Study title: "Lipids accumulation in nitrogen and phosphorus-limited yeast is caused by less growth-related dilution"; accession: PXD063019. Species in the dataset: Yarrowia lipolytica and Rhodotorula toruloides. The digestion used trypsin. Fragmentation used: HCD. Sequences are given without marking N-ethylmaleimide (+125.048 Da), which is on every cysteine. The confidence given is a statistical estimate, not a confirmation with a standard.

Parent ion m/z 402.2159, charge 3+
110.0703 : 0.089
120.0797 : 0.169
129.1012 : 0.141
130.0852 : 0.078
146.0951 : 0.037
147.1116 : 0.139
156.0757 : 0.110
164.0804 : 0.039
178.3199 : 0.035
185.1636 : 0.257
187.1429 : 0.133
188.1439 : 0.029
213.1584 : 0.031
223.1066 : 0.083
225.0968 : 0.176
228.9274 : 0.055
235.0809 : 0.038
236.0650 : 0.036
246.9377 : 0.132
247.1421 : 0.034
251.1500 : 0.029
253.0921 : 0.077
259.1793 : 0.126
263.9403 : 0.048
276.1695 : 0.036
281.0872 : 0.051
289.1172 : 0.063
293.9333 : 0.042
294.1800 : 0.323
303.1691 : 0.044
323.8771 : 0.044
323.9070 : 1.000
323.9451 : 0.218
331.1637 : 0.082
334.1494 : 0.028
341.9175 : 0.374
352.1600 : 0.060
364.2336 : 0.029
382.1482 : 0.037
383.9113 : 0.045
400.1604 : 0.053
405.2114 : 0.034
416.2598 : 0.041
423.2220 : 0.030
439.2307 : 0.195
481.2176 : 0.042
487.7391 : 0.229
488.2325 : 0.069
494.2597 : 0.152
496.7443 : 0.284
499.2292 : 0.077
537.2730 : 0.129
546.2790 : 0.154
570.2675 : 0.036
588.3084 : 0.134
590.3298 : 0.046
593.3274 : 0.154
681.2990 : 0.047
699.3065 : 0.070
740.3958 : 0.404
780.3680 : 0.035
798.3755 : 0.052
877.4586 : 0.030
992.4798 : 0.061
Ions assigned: 147.11 is y_1 +K, 294.18 is y_2 +F, 423.22 is y_3 +E, 494.26 is y_4 +A, 593.33 is y_5 +V, 740.40 is y_6 +F, 877.46 is y_7 +H, 439.23 is y_7++, 992.48 is y_8 +N(+0.98), 496.74 is y_8++, 546.28 is y_9++ +V, 213.16 is b_2 +LV, 129.10 is y_1-H2O, 130.09 is y_1-NH3, 276.17 is y_2-H2O, 405.21 is y_3-H2O, 487.74 is y_8-H2O++, 488.23 is y_8-NH3++, 537.27 is y_9-H2O++, 185.16 is a_2, 225.10 is internal N(+0.98)H-CO, 247.14 is internal FV, 253.09 is internal N(+0.98)H, 352.16 is internal VN(+0.98)H, 400.16 is internal N(+0.98)HF, 499.23 is internal VN(+0.98)HF, 110.07 is H immonium, 120.08 is F immonium
Matches: {"LVN(+0.98)HFVAEFK": 0.99}
PTMs: deamidation on N3 | Theoretical neutral mass: 1203.6288 Da | Error: -2.4 ppm | Share of listed intensity explained: 51% | Bonds covered: 9 of 9 | Precursor neutral mass: 1203.626 Da